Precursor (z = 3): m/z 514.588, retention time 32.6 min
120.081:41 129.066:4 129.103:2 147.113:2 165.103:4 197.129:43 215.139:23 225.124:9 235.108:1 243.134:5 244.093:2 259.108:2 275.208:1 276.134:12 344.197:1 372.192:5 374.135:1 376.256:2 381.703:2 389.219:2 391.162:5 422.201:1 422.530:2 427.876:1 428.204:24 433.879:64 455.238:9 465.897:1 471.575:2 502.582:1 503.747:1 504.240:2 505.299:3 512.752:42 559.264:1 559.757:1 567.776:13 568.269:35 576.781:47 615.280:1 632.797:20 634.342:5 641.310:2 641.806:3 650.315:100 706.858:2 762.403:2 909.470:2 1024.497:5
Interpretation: EIFQDFQEETKK (almost certain)
Elemental formula: C69H104N16O24
Calculated monoisotopic mass: 1540.7409 Da
Backbone bonds with an ion: 11 of 11
Observed mass: 1540.742 Da
Order not shown by the fragments: none
Fragment ions: 650.315 -> y10^2; 433.879 -> y10^3; 576.781 -> y9^2; 512.752 -> y8^2; 120.081 -> Imm-F; 568.269 -> y9-NH3^2; 215.139 -> a2; 567.776 -> y9-H2O^2; 276.134 -> int(FQ); 455.238 -> y7^2; 225.124 -> b2-H2O; 372.192 -> b3-H2O; 391.162 -> int(FQD); 243.134 -> b2; 1024.497 -> y8; 634.342 -> y5; 641.806 -> y10-NH3^2; 505.299 -> y4; 389.219 -> int(IFQ); 762.403 -> y6; 147.113 -> y1; 376.256 -> y3; 504.240 -> y8-NH3^2; 641.310 -> y10-H2O^2; 909.470 -> y7; 706.858 -> y11^2; 129.103 -> y1-H2O; 244.093 -> int(QD); 381.703 -> y6^2; 471.575 -> y11^3; 615.280 -> b5-H2O; 503.747 -> y8-H2O^2; 275.208 -> y2

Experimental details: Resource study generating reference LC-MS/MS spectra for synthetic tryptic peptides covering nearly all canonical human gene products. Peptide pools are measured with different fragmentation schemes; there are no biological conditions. Sample conditions: run type: standard. Fragmentation technique: HCD. Origin: chemical peptide synthesis.